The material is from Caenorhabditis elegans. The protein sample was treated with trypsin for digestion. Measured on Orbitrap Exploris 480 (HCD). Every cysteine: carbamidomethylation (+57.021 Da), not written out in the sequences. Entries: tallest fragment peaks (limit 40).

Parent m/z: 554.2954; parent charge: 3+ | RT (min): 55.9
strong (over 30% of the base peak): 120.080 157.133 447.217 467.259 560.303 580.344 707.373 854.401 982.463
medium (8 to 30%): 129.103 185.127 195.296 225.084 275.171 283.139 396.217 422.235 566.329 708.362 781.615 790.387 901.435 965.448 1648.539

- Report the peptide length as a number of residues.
  16 residues in total.

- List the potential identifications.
    LAGPQLVQM(ox)FIGDGAK (high)

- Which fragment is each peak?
  275.171: y3 | 447.217: y5 | 560.303: y6 | 707.373: y7 | 854.401: y8 | 982.463: y9 | 185.127: b2 | 467.259: b5 | 580.344: b6 | 129.103: y1-H2O | 965.448: y9-NH3 | 157.133: a2 | 283.139: internal GPQ | 566.329: internal PQLVQ | 120.080: immonium F

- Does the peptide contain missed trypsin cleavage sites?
  No.

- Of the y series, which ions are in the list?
  y3, y5, y6, y7, y8 and y9.

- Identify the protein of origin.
  26S protease regulatory subunit 6A (rpt-5, O76371), residues 242 to 257.